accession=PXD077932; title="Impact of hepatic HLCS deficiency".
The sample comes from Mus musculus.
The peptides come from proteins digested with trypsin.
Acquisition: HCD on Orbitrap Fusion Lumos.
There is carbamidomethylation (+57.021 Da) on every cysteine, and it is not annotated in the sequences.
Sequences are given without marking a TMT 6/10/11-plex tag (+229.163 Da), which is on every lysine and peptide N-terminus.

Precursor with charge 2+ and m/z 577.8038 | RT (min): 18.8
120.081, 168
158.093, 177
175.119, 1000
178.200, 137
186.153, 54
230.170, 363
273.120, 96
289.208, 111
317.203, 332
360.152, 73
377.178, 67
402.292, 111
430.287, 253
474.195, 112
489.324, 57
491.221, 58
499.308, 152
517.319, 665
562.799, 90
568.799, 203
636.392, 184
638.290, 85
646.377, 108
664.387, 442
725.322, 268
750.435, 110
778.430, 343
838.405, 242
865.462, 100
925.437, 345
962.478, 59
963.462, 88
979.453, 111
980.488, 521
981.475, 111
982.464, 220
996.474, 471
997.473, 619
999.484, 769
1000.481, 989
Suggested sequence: SLSFNSDR
Probability correct: 99%
Runners-up: none
Modifications: only the fixed ones
Molecular formula: C46[13C]4H80N13[15N]O17
Theoretical neutral mass: 1153.5930 Da
Error: +0.0 ppm
Measured neutral mass: 1153.593 Da
Residues the ladder does not order: none
Explained peaks:
120.081, 168 (imm F)
158.093, 177 (y1-17)
175.119, 1000 (y1)
178.200, 137 (?)
186.153, 54 (?)
230.170, 363 (whole tag)
273.120, 96 (y2-17)
289.208, 111 (a1)
317.203, 332 (b1)
360.152, 73 (y3-17)
377.178, 67 (y3)
402.292, 111 (a2)
430.287, 253 (b2)
474.195, 112 (y4-17)
489.324, 57 (a3)
491.221, 58 (y4)
499.308, 152 (b3-18)
517.319, 665 (b3)
562.799, 90 (?)
568.799, 203 (precursor-18(2+))
636.392, 184 (a4)
638.290, 85 (y5)
646.377, 108 (b4-18)
664.387, 442 (b4)
725.322, 268 (y6)
750.435, 110 (a5)
778.430, 343 (b5)
838.405, 242 (y7)
865.462, 100 (b6)
925.437, 345 (?)
962.478, 59 (b7-18)
963.462, 88 (b7-17)
979.453, 111 (?)
980.488, 521 (b7)
981.475, 111 (?)
982.464, 220 (?)
996.474, 471 (?)
997.473, 619 (?)
999.484, 769 (?)
1000.481, 989 (?)